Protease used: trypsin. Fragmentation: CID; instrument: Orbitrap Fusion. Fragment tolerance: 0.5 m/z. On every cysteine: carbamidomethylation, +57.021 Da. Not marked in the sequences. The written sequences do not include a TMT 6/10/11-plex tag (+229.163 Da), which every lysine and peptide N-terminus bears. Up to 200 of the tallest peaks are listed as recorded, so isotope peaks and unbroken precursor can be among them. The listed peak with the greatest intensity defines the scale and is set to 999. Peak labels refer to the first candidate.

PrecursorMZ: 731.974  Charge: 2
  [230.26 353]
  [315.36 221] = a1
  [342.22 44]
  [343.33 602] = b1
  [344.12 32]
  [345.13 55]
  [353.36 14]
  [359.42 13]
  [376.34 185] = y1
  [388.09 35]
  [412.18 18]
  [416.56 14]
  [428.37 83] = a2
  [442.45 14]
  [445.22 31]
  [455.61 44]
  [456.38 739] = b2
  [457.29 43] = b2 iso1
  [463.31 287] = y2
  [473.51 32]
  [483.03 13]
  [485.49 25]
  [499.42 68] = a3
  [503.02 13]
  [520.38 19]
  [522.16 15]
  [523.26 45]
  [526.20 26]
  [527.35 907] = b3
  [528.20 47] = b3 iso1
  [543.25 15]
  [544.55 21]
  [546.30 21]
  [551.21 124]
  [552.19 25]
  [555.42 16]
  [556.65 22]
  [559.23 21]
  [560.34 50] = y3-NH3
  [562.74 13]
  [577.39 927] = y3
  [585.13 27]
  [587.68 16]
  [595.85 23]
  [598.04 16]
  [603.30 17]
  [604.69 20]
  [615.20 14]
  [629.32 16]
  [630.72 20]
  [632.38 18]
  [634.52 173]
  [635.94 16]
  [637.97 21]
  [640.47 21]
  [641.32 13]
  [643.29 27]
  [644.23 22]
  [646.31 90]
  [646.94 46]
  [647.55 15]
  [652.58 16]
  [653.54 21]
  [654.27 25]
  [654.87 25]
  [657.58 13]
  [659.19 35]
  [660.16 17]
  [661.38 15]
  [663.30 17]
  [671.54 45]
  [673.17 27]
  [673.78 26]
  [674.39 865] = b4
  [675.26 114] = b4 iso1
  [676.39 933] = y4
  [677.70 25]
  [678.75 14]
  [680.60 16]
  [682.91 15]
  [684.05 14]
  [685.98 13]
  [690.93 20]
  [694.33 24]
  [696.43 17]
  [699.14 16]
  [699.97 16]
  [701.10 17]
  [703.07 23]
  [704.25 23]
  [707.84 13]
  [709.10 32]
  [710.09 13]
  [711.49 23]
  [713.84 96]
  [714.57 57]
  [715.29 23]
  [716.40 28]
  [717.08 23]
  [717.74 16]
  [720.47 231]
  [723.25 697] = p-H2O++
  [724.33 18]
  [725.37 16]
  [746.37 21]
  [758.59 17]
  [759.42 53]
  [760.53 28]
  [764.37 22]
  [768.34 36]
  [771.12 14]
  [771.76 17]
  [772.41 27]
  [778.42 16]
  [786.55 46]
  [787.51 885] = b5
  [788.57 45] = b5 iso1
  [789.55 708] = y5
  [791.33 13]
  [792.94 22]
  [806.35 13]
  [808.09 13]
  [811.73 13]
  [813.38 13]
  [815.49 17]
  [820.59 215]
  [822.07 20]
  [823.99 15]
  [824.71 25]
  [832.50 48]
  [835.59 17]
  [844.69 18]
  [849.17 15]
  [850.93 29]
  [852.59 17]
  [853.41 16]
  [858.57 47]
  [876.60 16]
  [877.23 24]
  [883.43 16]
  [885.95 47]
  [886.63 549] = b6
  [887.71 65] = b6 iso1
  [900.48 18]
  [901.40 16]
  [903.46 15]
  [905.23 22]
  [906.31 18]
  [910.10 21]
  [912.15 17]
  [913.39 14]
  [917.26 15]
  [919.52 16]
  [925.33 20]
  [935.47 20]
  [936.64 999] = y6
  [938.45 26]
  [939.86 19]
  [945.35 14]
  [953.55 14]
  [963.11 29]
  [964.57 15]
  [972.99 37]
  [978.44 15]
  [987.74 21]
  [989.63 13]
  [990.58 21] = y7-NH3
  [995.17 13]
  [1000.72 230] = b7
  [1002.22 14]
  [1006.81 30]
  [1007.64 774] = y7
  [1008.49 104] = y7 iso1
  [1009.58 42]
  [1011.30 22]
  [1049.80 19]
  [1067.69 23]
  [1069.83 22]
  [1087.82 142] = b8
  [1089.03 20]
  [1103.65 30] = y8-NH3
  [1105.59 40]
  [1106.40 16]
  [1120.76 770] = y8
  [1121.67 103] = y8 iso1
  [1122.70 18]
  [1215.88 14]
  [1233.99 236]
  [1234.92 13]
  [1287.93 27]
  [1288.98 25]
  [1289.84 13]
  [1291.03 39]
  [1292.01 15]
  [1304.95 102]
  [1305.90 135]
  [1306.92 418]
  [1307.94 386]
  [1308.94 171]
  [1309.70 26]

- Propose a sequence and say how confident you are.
  * LLAFLVNSK: near certain

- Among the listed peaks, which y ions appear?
  y1, y2, y3, y4, y5, y6, y7 and y8.

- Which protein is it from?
  Oligoendopeptidase F (PAPYR_8097, A0ABQ8UG04), residues 442 to 450.

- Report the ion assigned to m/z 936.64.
  At m/z 936.64: y6, corresponding to the last 6 residues (FLVNSK), charge 1+.

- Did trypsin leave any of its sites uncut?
  Count: 0.